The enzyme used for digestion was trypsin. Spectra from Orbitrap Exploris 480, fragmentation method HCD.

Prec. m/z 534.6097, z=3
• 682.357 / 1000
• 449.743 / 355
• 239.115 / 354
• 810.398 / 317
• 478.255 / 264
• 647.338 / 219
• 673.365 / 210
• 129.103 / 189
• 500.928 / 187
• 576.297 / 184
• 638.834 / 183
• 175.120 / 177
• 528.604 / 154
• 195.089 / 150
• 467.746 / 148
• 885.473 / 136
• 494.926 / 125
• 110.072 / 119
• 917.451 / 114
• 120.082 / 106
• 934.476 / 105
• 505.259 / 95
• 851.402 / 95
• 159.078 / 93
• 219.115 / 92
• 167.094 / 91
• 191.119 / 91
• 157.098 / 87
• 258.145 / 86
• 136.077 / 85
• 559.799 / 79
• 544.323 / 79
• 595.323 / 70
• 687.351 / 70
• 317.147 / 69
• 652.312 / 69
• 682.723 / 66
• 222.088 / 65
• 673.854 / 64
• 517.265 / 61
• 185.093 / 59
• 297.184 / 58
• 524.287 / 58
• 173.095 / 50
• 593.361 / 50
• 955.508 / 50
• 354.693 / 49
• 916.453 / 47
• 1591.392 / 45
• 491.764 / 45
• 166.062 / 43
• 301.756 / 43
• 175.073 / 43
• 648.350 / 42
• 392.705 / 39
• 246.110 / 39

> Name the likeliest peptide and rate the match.
THSSAALPEDVYRR (prob. 0.99)

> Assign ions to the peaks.
110.072: H immonium; 136.077: Y immonium; 159.078: int SA; 175.073: int SS; 175.120: y1; 239.115: b2; 246.110: int SSA; 297.184: y4^2; 317.147: int SSAA; 354.693: y5^2; 467.746: y7^2; 500.928: y13^3; 524.287: y8^2; 528.604: precursor-H2O^3; 559.799: y9^2; 593.361: y4; 595.323: y10^2; 638.834: y11^2; 673.854: y12-NH3^2; 682.357: y12^2; 916.453: y7-H2O; 917.451: y7-NH3; 934.476: y7